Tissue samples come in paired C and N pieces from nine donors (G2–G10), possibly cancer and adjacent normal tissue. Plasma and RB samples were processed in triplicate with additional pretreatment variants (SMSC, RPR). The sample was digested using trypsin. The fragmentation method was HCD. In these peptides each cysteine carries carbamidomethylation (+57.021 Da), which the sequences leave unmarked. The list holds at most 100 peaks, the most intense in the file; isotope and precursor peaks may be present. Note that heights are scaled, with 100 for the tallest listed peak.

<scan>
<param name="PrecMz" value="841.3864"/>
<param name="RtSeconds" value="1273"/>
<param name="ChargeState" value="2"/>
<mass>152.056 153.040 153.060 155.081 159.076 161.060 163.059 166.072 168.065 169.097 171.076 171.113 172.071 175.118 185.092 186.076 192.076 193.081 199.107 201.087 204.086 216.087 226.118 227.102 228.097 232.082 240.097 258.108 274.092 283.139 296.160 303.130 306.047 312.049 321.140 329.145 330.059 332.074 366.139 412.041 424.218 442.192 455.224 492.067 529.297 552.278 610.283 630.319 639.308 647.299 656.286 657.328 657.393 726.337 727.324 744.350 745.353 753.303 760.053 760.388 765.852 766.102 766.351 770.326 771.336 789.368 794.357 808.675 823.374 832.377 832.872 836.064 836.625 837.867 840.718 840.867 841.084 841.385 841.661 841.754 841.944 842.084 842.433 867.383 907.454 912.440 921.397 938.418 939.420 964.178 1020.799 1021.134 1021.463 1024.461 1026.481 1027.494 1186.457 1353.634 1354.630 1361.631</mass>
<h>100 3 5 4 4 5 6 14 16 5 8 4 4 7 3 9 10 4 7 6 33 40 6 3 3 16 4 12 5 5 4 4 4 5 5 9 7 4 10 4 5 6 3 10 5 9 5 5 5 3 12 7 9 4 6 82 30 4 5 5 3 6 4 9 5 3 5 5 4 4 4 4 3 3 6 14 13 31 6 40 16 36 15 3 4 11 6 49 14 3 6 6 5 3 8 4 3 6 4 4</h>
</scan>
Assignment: AGEAPTENPAPPTQQSS - firm, 99%
PTMs: none | Elemental formula: C69H108N20O29 | Precursor mass error: -0.5 ppm | Matched intensity: 37% | Bond coverage: 8 of 16 | Cleavage: one end was not made by the enzyme | Order not fixed by the main ion series: A1-E3, P5-E7, P12-Q14, Q15-S17
Peak labels:
  240.097 b_3-18
  258.108 b_3
  283.139 int NPA
  296.160 int PPT
  303.130 y_3-18
  321.140 y_3
  329.145 b_4
  424.218 int PPTQ
  442.192 int PTEN
  455.224 int PTQQ
  552.278 int PPTQQ
  610.283 int PTENPA
  639.308 int PPTQQS
  647.299 y_6
  656.286 b_7
  726.337 y_7-18
  727.324 y_7-17
  744.350 y_7
  745.353 y_7 isotope
  753.303 b_8-17
  770.326 b_8
  771.336 b_8 isotope
  832.377 prec-18^2
  832.872 prec-18^2 isotope
  841.385 prec^2
  867.383 b_9
  912.440 y_9
  921.397 b_10-17
  938.418 b_10
  939.420 b_10 isotope
  1026.481 y_10
  1353.634 y_13
  1354.630 y_13 isotope
  1361.631 b_14